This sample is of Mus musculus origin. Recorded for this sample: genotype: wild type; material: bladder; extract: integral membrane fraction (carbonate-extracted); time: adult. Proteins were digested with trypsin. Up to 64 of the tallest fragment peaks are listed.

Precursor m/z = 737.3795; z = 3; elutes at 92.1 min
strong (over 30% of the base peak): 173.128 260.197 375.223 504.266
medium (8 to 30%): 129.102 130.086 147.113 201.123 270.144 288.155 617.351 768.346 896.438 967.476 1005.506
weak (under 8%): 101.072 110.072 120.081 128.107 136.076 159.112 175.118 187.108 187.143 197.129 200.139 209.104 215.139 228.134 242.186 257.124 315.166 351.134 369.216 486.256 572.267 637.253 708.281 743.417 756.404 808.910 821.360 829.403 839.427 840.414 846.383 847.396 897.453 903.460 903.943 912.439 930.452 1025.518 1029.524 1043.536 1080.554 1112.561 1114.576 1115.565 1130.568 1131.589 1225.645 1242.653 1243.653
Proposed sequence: SISVQQEKETIAKC(+47.98)IEDLK (90%)
Calculated monoisotopic mass: 2209.1148 Da; Explained intensity: 82%; Neutral mass: 2209.117 Da; Order not fixed by the main ion series: S1-I2, V4-E9
Interpreted peaks:
101.072 → Q immonium
129.102 → y1-H2O
130.086 → y1-NH3
147.113 → y1
159.112 → internal SV-CO
173.128 → a2
187.108 → internal SV
187.143 → internal TI-CO
197.129 → internal TI-H2O
200.139 → internal AK
201.123 → b2
215.139 → internal TI
228.134 → internal VQ
242.186 → y2-H2O
257.124 → internal QQ
260.197 → y2
270.144 → b3-H2O
288.155 → b3
315.166 → internal SVQ
351.134 → internal AKC(+47.98)
369.216 → b4-H2O
375.223 → y3
486.256 → y4-H2O
504.266 → y4
617.351 → y5
768.346 → y6
839.427 → y14-H2O^2
896.438 → y7
903.943 → y15-NH3^2
967.476 → y8
1005.506 → y17^2
1029.524 → b9
1080.554 → y9
1112.561 → b10-H2O
1130.568 → b10
1225.645 → b11-H2O
1243.653 → b11